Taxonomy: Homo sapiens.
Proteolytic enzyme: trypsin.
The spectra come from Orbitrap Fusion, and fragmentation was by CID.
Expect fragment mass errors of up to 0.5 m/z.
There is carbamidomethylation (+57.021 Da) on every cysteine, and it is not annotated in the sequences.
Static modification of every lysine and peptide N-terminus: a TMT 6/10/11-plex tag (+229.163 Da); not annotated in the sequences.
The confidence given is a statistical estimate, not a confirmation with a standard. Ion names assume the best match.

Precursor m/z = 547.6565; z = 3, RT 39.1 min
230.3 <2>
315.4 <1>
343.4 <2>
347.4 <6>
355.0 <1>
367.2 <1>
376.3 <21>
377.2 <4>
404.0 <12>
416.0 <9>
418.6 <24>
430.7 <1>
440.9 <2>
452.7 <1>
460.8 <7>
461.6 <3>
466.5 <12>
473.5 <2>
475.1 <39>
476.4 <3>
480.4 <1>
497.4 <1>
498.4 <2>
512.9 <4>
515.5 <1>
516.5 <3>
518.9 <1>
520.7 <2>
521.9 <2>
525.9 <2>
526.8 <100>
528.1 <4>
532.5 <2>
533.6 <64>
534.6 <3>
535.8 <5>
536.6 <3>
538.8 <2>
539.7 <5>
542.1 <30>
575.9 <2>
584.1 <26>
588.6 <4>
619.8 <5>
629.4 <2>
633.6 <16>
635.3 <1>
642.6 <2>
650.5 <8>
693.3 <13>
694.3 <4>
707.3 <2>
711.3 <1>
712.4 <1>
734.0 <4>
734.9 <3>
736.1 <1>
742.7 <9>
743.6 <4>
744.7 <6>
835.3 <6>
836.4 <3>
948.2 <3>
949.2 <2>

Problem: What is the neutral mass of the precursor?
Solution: 1639.948 Da, i.e. (m/z − 1.00728) × 3.

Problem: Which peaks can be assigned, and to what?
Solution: 347.4 is y4++ | 376.3 is y1 | 377.2 is y1 isotope | 404.0 is y5++ | 418.6 is b6++ | 475.1 is y2 or b7++ | 584.1 is b9++ | 588.6 is y9++ | 633.6 is b10++ | 650.5 is b4 | 693.3 is y4 | 694.3 is y4 isotope | 835.3 is b6 | 836.4 is b6 isotope

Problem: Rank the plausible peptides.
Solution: HVPSGQIM(ox)AVK
Est. probability: 99%
Other possibilities: none in contention

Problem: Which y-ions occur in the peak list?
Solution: y1, y4, y5 and y9.

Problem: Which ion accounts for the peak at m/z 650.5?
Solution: m/z 650.5 is due to b4, that is, the first 4 residues (HVPS), charge 1+.

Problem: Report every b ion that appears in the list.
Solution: b4, b6, b9 and b10.

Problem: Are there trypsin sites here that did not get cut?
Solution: It has none.